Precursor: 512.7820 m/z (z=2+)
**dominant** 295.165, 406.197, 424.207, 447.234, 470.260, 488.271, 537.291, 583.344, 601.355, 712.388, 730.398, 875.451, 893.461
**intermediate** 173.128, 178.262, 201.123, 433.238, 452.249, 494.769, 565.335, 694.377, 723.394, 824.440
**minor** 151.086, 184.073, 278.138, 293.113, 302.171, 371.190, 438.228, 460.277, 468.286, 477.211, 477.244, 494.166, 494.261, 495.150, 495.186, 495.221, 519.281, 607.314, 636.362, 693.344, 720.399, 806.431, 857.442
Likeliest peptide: TVTSVLEYL 99%
Elemental formula: C47H77N9O16; Theoretical neutral mass: 1023.5488 Da; Precursor mass error: +0.6 ppm; Explained intensity: 88%; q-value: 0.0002; Source protein: Gem-associated protein 2 (GEMIN2, O14893); Protein positions: 190-198; Species: Homo sapiens; Precursor neutral mass: 1023.549 Da; Residues whose order the peaks leave open: T1-V2
Identified fragments: {"a2": 173.128, "b2": 201.123, "internal EY": 293.113, "y2": 295.165, "b3": 302.171, "b4-18": 371.190, "y3-18": 406.197, "y3": 424.207, "a5": 460.277, "b5-18": 470.260, "b5": 488.271, "y4-18": 519.281, "y4": 537.291, "b6-18": 583.344, "b6": 601.355, "y5": 636.362, "b7-18": 712.388, "y6": 723.394, "b7": 730.398, "y7-18": 806.431, "y7": 824.440, "b8-18": 875.451, "b8": 893.461}

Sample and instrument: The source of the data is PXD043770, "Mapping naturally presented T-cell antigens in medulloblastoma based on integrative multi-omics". Organism(s): Homo sapiens. The sample: material: brain tumor tissue; clinical group: medulloblastoma; extract: HLA class I immunoprecipitation (W6/32). Digestion enzyme: none used. For these measurements the instrument was Orbitrap Fusion Lumos and fragmentation was done by CID.